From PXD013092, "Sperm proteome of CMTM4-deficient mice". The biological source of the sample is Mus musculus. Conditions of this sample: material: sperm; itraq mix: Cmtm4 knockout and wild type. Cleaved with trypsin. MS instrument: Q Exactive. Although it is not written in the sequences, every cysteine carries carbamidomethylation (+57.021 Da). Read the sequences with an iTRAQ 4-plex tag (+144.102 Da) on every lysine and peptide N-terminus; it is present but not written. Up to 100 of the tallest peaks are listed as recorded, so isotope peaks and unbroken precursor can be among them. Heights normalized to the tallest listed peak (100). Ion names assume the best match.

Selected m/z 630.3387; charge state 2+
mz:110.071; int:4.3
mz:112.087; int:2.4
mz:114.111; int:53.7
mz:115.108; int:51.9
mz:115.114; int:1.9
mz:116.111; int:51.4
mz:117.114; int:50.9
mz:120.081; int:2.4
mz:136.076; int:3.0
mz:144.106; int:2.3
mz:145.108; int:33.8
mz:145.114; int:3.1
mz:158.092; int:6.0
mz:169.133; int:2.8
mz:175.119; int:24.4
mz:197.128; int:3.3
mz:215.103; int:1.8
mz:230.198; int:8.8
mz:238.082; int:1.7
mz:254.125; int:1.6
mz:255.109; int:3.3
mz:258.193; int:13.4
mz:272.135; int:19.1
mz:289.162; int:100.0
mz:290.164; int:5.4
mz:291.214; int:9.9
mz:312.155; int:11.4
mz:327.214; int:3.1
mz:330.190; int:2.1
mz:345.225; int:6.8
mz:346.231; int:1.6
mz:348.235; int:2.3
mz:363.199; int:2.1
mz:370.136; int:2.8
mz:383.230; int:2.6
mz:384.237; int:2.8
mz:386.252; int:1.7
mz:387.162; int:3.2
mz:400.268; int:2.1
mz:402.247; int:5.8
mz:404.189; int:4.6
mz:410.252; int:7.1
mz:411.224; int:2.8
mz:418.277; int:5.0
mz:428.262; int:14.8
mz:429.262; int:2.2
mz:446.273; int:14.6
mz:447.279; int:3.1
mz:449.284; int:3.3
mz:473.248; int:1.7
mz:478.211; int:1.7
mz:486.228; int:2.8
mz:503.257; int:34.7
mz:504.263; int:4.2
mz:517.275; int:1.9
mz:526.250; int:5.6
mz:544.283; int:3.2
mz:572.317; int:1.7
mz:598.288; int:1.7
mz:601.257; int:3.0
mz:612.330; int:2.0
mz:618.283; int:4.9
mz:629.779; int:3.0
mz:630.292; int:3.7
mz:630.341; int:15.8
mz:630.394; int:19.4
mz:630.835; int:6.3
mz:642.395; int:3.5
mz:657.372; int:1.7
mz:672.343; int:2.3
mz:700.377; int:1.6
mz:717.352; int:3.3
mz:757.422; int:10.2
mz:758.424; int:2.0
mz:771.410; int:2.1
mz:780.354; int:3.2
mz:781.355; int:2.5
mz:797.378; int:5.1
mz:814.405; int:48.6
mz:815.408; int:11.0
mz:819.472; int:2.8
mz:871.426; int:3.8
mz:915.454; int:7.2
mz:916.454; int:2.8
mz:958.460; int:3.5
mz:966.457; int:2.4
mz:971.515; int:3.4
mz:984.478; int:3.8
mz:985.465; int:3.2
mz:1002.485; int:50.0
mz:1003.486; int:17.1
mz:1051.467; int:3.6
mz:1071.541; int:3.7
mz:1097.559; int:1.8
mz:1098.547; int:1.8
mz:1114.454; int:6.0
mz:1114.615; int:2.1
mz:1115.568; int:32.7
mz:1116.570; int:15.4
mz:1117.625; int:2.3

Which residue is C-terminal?
Arginine, written R.

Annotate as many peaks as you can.
immonium R-NH3 112.087 | reporter 114.111 | reporter 115.108 | reporter 115.114 | reporter 116.111 | reporter 117.114 | intact tag 145.108 | y1-NH3 158.092 | PV-CO internal 169.133 | y1 175.119 | PV internal 197.128 | VD internal 215.103 | a1 230.198 | b1 258.193 | y2-NH3 272.135 | y2 289.162 | y2+i 290.164 | PVD internal 312.155 | b2-H2O 327.214 | b2 345.225 | b2+i 346.231 | y3-NH3 387.162 | y3 404.189 | PVDV internal 411.224 | a3 418.277 | b3-H2O 428.262 | b3-H2O+i 429.262 | b3 446.273 | b3+i 447.279 | y4-NH3 486.228 | y4 503.257 | y4+i 504.263 | PVDVN[Deamidated] internal 526.250 | y5-NH3 601.257 | y5 618.283 | prec(2+) 630.341 | b5 642.395 | y6 717.352 | b6 757.422 | b6+i 758.424 | y7-NH3 797.378 | y7 814.405 | y7+i 815.408 | y8 915.454 | y8+i 916.454 | b8 971.515 | y9-H2O 984.478 | y9-NH3 985.465 | y9 1002.485 | y9+i 1003.486

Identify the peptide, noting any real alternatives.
{"ISTPVDVN[Deamidated]NR": "99%"}

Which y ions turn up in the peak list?
y1, y2, y3, y4, y5, y6, y7, y8 and y9.

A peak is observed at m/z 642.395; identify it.
Ion b5 is the peak at m/z 642.395: the first 5 residues (ISTPV), charge 1+.